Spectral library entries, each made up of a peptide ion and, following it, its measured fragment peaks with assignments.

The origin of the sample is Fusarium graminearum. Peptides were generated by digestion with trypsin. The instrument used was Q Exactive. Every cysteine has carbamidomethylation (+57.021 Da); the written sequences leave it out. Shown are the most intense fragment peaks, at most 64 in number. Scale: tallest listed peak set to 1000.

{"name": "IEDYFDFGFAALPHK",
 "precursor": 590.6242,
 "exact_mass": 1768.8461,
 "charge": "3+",
 "msms": [[381.225, 1000, "y3"], [235.121, 393, "internal PH"], [215.139, 368, "a2"], [636.386, 356, "y6"], [251.103, 324, "internal DY-CO"], [136.076, 308, "imm(Y)"], [840.475, 295, "y8"], [565.346, 224, "y5"], [243.135, 204, "b2"], [363.216, 203, "y3-H2O"], [284.172, 196, "y2"], [279.098, 160, "internal DY"], [426.166, 152, "internal DYF"], [358.159, 147, "b3"], [1102.564, 138, "y10"], [494.314, 134, "y4"], [783.452, 133, "y7"], [987.564, 118], [263.104, 106, "internal FD"], [266.163, 104, "y2-H2O"], [253.129, 104], [245.077, 100, "internal ED"], [166.061, 83], [283.144, 82, "internal YF-CO"], [207.124, 72, "internal PH-CO"], [133.086, 69], [177.103, 68, "internal FG-CO"], [493.230, 67, "a4"], [201.124, 66], [205.098, 66, "internal FG"], [408.144, 62, "internal EDY"], [320.124, 61, "internal DFG"], [129.102, 58, "y1-H2O"], [541.196, 58, "internal DYFD"], [783.314, 56, "b6"], [988.541, 55], [1249.642, 55, "y11"], [147.113, 54, "y1"], [211.010, 48], [670.237, 48], [191.118, 47, "y3++"], [467.191, 44, "internal FDFG"], [173.129, 43], [175.119, 42], [244.166, 41], [276.136, 39, "internal GFA"], [521.225, 38, "b4"], [722.356, 37], [215.158, 37], [233.166, 36], [347.177, 35], [267.149, 33, "y2-NH3"], [294.157, 33], [382.183, 33], [553.827, 33], [227.067, 33, "internal ED-H2O"], [390.130, 33, "internal EDY-H2O"], [210.026, 32], [798.436, 32], [130.087, 32, "y1-NH3"], [318.695, 31, "y6++"], [290.148, 30, "internal FAA"], [311.138, 30, "internal YF"], [1046.568, 30]]}
Confidence: very high

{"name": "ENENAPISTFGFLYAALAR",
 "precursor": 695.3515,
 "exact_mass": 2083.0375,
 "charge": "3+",
 "msms": [[664.380, 1000, "y6"], [981.554, 554, "y9"], [501.315, 431, "y5"], [777.469, 375, "y7"], [540.206, 342, "b5-H2O"], [392.993, 246], [430.278, 221, "y4"], [558.217, 216, "b5"], [175.119, 163, "y1"], [1316.723, 136], [1128.620, 136, "y10"], [541.196, 127, "b5-NH3"], [359.239, 123, "y3"], [924.531, 119, "y8"], [244.092, 113, "b2"], [183.149, 110], [226.083, 109, "b2-H2O"], [246.156, 101, "y2"], [1849.486, 92], [848.403, 80], [1129.640, 76], [580.182, 76], [210.025, 73], [304.952, 72], [559.213, 71], [366.257, 71], [205.097, 68, "internal FG"], [1517.668, 67], [354.522, 57], [298.177, 53, "internal PIS"], [185.129, 52, "internal AL"], [235.238, 50], [177.103, 49, "internal FG-CO"], [216.721, 44], [208.499, 42]]}
Confidence: very high

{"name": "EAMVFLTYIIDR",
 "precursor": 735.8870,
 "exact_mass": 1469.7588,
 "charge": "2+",
 "msms": [[1040.581, 1000, "y8"], [201.088, 574, "b2"], [893.512, 489, "y7"], [780.427, 462, "y6"], [332.128, 377, "b3"], [104.053, 302, "imm(M)"], [175.120, 302, "y1"], [1139.641, 274, "y9"], [120.081, 266, "imm(F)"], [679.378, 200, "y5"], [314.117, 178, "b3-H2O"], [173.092, 170, "a2"], [183.077, 155, "b2-H2O"], [277.119, 154], [516.318, 142, "y4"], [203.122, 141, "internal MV-CO"], [385.191, 134], [413.186, 133, "b4-H2O"], [276.136, 128], [129.102, 104], [231.115, 97, "internal MV"], [219.150, 69], [1270.678, 68, "y10"], [133.086, 64], [155.081, 64], [431.196, 60, "b4"], [233.166, 57, "internal FL-CO"], [213.124, 56], [136.076, 54, "imm(Y)"], [294.145, 53], [378.202, 50, "internal LTY"], [210.025, 50], [166.086, 46], [197.129, 46, "internal LT-H2O"], [403.234, 43, "y3"], [238.119, 42], [326.208, 42], [215.139, 41, "internal LT"], [365.196, 39], [1078.574, 37], [261.159, 37, "internal FL"], [147.112, 37], [348.159, 36], [102.056, 36, "a1"], [251.124, 36], [386.203, 36, "y3-NH3"], [630.367, 34], [875.504, 34, "y7-H2O"], [228.135, 32], [315.167, 32], [517.310, 32], [203.086, 32, "internal AM"], [201.124, 31], [344.197, 30], [1079.550, 30], [199.182, 29], [891.393, 28], [276.740, 28], [633.325, 28], [510.818, 28], [440.257, 27], [265.120, 27, "internal TY"], [165.483, 25], [109.065, 25]]}
Confidence: very high

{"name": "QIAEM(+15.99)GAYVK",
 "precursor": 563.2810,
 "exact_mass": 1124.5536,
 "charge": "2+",
 "msms": [[136.076, 1000, "imm(Y)"], [760.397, 613], [689.359, 493], [923.459, 492], [130.087, 487, "y1-NH3"], [197.129, 320], [214.156, 318, "a2"], [175.107, 309], [203.103, 279], [147.113, 243, "y1"], [84.045, 197, "imm(E-H2O)"], [196.145, 195], [820.429, 193], [207.114, 189], [884.420, 179, "y8"], [129.103, 176, "y1-H2O"], [537.306, 157, "y5"], [618.324, 153], [185.093, 151], [554.280, 151, "p-H2O++"], [643.352, 147], [522.289, 147], [175.122, 143], [86.097, 136, "imm(L/I)"], [102.056, 127, "imm(E)"], [235.108, 125], [699.316, 124, "b7-H2O"], [684.338, 121, "y6"], [237.124, 121], [84.081, 119, "imm(K-NH3)"], [877.453, 119], [201.087, 116], [348.156, 112], [129.066, 111], [157.098, 111], [620.338, 109, "y6-CH4SO"], [101.072, 104, "a1"], [714.389, 96], [246.181, 91, "y2"], [187.107, 80], [296.161, 72, "b3-NH3"], [862.373, 71, "b8-H2O"], [112.076, 70], [169.134, 64], [224.140, 64, "b2-H2O"], [225.124, 63, "b2-NH3"], [173.093, 62], [83.061, 61], [553.760, 61], [821.421, 61], [651.345, 56], [242.150, 54, "b2"], [546.230, 53], [503.300, 52], [193.099, 49], [130.078, 49], [813.388, 49, "y7"], [246.157, 49], [276.135, 48], [781.397, 47], [909.429, 47], [409.242, 47, "y3"], [545.261, 46], [522.781, 44]]}
Confidence: high

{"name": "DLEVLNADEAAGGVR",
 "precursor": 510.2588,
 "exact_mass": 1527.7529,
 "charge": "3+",
 "msms": [[201.124, 1000, "a2"], [388.231, 641, "y4"], [459.269, 607, "y5"], [229.119, 438, "b2"], [530.306, 387, "y6"], [358.161, 361, "b3"], [143.118, 238], [659.349, 234, "y7"], [175.120, 204, "y1"], [457.230, 195, "b4"], [774.375, 174, "y8"], [850.470, 149], [602.353, 132], [959.456, 122, "y10"], [171.113, 118], [183.113, 111], [228.135, 107, "internal LN"], [845.415, 99, "y9"], [331.210, 98, "y3"], [186.088, 96, "internal NA"], [221.129, 93], [749.421, 85], [371.204, 85, "y4-NH3"], [158.092, 82, "y1-NH3"], [257.161, 80, "y2-NH3"], [245.077, 80, "internal DE"], [641.334, 72, "y7-H2O"], [129.103, 71], [115.087, 66], [800.452, 60], [570.316, 57, "b5"], [120.081, 56], [211.108, 52, "b2-H2O"], [136.076, 49], [185.165, 48], [301.114, 48, "internal NAD"], [249.123, 47], [316.115, 45, "internal ADE"], [243.135, 45, "internal LE"], [272.166, 43], [254.150, 41], [489.268, 41], [1072.539, 38, "y11"], [274.188, 37, "y2"], [397.173, 37], [141.103, 36], [342.203, 36, "internal LEV"], [684.356, 35, "b6"], [642.327, 35, "y7-NH3"], [327.204, 35, "internal VLN"], [285.156, 34, "internal AGGV"], [141.066, 34], [147.113, 34], [360.225, 34], [1013.552, 33], [439.218, 32, "b4-H2O"], [799.441, 32], [187.072, 31, "internal AD"], [747.423, 30], [357.177, 30], [755.395, 29, "b7"], [217.083, 29, "internal DE-CO"], [411.226, 29], [414.200, 29, "internal LNAD"]]}
Confidence: very high